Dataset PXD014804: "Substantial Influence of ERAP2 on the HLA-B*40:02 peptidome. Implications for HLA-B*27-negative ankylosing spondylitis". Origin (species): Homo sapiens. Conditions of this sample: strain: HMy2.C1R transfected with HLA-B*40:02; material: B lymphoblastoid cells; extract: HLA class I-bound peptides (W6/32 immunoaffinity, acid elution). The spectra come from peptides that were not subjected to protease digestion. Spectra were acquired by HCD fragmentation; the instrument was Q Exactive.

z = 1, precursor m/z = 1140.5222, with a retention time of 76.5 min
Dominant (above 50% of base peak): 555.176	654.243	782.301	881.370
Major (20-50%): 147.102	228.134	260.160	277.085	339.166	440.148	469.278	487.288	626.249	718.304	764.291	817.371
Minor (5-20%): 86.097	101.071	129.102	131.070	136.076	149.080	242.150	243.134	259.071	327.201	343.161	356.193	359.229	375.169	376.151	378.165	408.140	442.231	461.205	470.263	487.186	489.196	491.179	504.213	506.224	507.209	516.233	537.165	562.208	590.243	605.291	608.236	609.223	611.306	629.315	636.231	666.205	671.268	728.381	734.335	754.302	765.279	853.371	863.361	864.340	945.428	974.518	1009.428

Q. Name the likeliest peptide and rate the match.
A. M(ox)EYDVQVQL
Reliability: confident

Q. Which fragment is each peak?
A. 86.10 imm L/I | 101.07 imm Q | 136.08 imm Y | 228.13 int VQ | 242.15 y2-H2O | 260.16 y2 | 277.09 b2 | 327.20 int VQV | 343.16 int DVQ | 356.19 int QVQ | 359.23 y3 | 376.15 b3-CH4SO | 378.17 int YDV | 408.14 int EYD | 440.15 b3 | 442.23 int DVQV | 469.28 y4-H2O | 470.26 y4-NH3 | 487.29 y4 | 491.18 b4-CH4SO | 506.22 int YDVQ | 507.21 int EYDV | 537.17 b4-H2O | 555.18 b4 | 590.24 b5-CH4SO | 626.25 a5 | 636.23 b5-H2O | 654.24 b5 | 718.30 b6-CH4SO | 754.30 a6 | 764.29 b6-H2O | 765.28 b6-NH3 | 782.30 b6 | 817.37 b7-CH4SO | 853.37 a7 | 863.36 b7-H2O | 864.34 b7-NH3 | 881.37 b7 | 945.43 b8-CH4SO | 1009.43 b8

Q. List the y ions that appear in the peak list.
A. y2, y3 and y4.

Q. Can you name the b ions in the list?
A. b2, b3, b4, b5, b6, b7 and b8.

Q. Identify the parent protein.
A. E3 ubiquitin-protein ligase RFWD3 (RFWD3, Q6PCD5), residues 6 to 14.

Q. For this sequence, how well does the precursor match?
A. From the calculated m/z, 1140.5242, an error of -1.7 ppm follows.